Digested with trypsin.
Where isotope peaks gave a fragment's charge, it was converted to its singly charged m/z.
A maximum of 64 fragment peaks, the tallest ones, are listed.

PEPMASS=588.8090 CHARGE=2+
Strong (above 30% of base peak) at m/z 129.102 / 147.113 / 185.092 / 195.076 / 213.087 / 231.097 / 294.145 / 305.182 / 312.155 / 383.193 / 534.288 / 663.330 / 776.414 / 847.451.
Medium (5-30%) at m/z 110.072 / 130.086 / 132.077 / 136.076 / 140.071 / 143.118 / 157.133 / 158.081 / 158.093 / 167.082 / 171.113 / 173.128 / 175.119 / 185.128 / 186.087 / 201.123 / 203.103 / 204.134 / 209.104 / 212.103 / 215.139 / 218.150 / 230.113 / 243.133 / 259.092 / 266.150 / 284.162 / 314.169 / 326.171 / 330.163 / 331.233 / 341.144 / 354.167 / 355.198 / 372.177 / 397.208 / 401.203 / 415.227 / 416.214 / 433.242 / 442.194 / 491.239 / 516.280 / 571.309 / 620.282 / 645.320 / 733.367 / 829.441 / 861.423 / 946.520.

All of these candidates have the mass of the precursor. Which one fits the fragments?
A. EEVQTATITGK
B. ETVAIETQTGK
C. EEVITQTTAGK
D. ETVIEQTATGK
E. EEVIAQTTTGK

B
Matched b and y ions per candidate: 4 for A, 12 for B, 3 for C, 7 for D and 4 for E.

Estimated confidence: high
What each peak is: 147.113 is y1; 204.134 is y2; 305.182 is y3; 433.242 is y4; 534.288 is y5; 663.330 is y6; 776.414 is y7; 847.451 is y8; 946.520 is y9; 231.097 is b2; 330.163 is b3; 401.203 is b4; 129.102 is y1-H2O; 130.086 is y1-NH3; 415.227 is y4-H2O; 416.214 is y4-NH3; 516.280 is y5-H2O; 645.320 is y6-H2O; 829.441 is y8-H2O; 213.087 is b2-H2O; 312.155 is b3-H2O; 383.193 is b4-H2O; 203.103 is a2; 143.118 is internal VA-CO; 157.133 is internal AI-CO; 171.113 is internal VA; 173.128 is internal TV-CO; 185.128 is internal AI; 201.123 is internal TV; 212.103 is internal TQ-H2O; 215.139 is internal IE-CO; 230.113 is internal TQ; 243.133 is internal IE; 314.169 is internal AIE